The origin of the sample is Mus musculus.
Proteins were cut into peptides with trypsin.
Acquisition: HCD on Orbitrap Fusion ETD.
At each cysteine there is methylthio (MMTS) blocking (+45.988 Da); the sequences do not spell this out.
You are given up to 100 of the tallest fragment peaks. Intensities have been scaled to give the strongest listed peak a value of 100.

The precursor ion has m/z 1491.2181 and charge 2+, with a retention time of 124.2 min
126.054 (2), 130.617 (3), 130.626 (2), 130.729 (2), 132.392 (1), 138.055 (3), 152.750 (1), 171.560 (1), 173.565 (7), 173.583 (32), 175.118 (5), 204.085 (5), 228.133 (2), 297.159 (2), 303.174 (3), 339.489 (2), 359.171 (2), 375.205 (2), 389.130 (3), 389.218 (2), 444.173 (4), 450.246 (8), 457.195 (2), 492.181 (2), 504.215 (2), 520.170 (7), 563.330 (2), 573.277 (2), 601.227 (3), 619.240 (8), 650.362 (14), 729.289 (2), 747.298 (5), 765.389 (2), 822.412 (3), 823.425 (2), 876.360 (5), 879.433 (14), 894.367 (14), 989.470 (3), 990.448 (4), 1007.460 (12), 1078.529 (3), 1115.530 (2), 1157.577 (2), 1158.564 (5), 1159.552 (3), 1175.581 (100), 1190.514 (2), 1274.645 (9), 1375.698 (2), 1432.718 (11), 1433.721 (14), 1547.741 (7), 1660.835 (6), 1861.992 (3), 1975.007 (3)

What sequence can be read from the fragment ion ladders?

A neutral mass of 2980.422 Da follows from the precursor at m/z 1491.2181 with charge 2+.

The y series is read from the C-terminus and starts from water plus a proton (19.018):
y1 175.118: +156.100 = R
y2 303.174: +128.056 = Q
y3 450.246: +147.072 = F
y4 563.330: +113.084 = L/I
y5 650.362: +87.032 = S
y6 765.389: +115.027 = D
y7 822.412: +57.023 = G
y8 879.433: +57.021 = G
y10 1078.529: +199.096 = possibly A + Q
y11 1175.581: +97.052 = P
y12 1274.645: +99.064 = V
y13 1375.698: +101.053 = T
y14 1432.718: +57.020 = G
y15 1547.741: +115.023 = D
y16 1660.835: +113.094 = L/I
MH+ exceeds the last y ion by 1320.59, corresponding to a stretch that the mass alone does not identify

The b series goes from the N-terminus, and its starting value is a proton (1.007):
b? 389.130: +388.123 = a stretch that the mass alone does not identify
b? 520.170: +131.040 = M
b? 619.240: +99.070 = V
b? 747.298: +128.058 = Q
b? 894.367: +147.069 = F
b? 1007.460: +113.093 = L/I

Between the cleavages of b 1007.460 and y 1660.835, by the precursor mass: 314.14 = possibly Q + W

So far the sequence reads [388.123 Da]MVQFL[314.14 Da]LDGTVP[199.096 Da]GGDSLFQR, with masses in place of the unread parts. L stands for leucine or isoleucine, which have the same mass.

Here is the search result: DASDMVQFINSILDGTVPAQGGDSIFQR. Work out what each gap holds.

388.123 = DASD (calculated 388.123)
314.14 = NSI (calculated 314.159)
199.096 = AQ (calculated 199.096)
The whole peptide comes to 2980.424 Da, against 2980.422 measured.

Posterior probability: 0.99
Annotation: y1 = 175.118; int VQ = 228.133; y2 = 303.174; int VQF = 375.205; b4 = 389.130; int QFI = 389.218; y3 = 450.246; b5 = 520.170; y4 = 563.330; b6-H2O = 601.227; b6 = 619.240; y5 = 650.362; b7-H2O = 729.289; b7 = 747.298; y6 = 765.389; y7 = 822.412; b8-H2O = 876.360; y8 = 879.433; b8 = 894.367; b9 = 1007.460; y10 = 1078.529; y11-H2O = 1157.577; y11-NH3 = 1158.564; y11 = 1175.581; b11-H2O = 1190.514; y12 = 1274.645; y13 = 1375.698; y14 = 1432.718; y14 isotope = 1433.721; y15 = 1547.741; y16 = 1660.835